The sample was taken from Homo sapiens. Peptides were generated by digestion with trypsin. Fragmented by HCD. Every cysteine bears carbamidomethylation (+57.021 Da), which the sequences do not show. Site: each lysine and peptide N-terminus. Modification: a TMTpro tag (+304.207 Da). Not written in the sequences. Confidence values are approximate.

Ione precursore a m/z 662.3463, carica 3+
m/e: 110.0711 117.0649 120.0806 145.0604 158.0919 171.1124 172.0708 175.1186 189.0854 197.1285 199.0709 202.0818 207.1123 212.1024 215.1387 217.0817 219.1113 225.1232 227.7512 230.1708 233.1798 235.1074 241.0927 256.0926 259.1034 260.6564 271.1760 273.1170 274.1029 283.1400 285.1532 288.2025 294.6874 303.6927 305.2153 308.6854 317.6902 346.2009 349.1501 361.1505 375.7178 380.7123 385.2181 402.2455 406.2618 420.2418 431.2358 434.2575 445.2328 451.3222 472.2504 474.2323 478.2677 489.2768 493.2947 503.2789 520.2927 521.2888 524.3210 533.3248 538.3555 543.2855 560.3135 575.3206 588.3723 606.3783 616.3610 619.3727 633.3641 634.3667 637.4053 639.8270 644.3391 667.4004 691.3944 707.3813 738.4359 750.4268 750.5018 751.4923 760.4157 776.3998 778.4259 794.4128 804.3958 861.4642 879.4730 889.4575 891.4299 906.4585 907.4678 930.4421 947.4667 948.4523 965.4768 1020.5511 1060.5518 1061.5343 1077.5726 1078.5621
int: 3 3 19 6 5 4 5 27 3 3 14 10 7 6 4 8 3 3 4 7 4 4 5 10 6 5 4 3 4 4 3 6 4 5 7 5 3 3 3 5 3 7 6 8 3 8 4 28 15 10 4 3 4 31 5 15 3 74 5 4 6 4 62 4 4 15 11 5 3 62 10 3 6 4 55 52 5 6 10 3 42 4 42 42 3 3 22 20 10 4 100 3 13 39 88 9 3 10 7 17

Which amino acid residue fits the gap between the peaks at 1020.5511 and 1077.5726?
The gap is 57.0215, which matches glycine (G), residue mass 57.0215.

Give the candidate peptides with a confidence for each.
ESIGSELGNSFASNIR
Probability: 0.99

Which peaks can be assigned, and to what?
m/z 117.0649: GS-CO internal
m/z 120.0806: immonium F
m/z 145.0604: GS internal
m/z 158.0919: y1-NH3
m/z 171.1124: IG internal
m/z 172.0708: GN internal
m/z 175.1186: y1
m/z 189.0854: SE-CO internal
m/z 199.0709: SE-H2O internal
m/z 202.0818: NS internal
m/z 207.1123: SF-CO internal
m/z 217.0817: SE internal
m/z 219.1113: FA internal
m/z 235.1074: SF internal
m/z 241.0927: GNS-H2O internal
m/z 256.0926: GSE-H2O internal
m/z 259.1034: GNS internal
m/z 271.1760: y2-NH3
m/z 273.1170: ASN internal
m/z 274.1029: GSE internal
m/z 285.1532: LGN internal
m/z 288.2025: y2
m/z 305.2153: intact tag
m/z 349.1501: NSF internal
m/z 385.2181: y3-NH3
m/z 402.2455: y3
m/z 406.2618: a1
m/z 434.2575: b1
m/z 472.2504: y4-NH3
m/z 474.2323: y9-H2O^2
m/z 489.2768: y4
m/z 493.2947: a2
m/z 503.2789: b2-H2O
m/z 521.2888: b2
m/z 543.2855: y5-NH3
m/z 560.3135: y5
m/z 606.3783: a3
m/z 616.3610: b3-H2O
m/z 634.3667: b3
m/z 691.3944: b4
m/z 707.3813: y6
m/z 750.4268: a5
m/z 760.4157: b5-H2O
m/z 778.4259: b5
m/z 794.4128: y7
m/z 879.4730: a6
m/z 889.4575: b6-H2O
m/z 891.4299: y8-NH3
m/z 907.4678: b6
m/z 947.4667: y9-H2O
m/z 948.4523: y9-NH3
m/z 965.4768: y9
m/z 1020.5511: b7
m/z 1060.5518: y10-H2O
m/z 1061.5343: y10-NH3
m/z 1077.5726: b8
m/z 1078.5621: y10

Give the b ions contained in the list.
b1, b2, b3, b4, b5, b6, b7 and b8.

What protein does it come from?
Zinc finger MYM-type protein 4 (ZMYM4, Q5VZL5), residues 233 to 248.

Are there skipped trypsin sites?
Count: 0.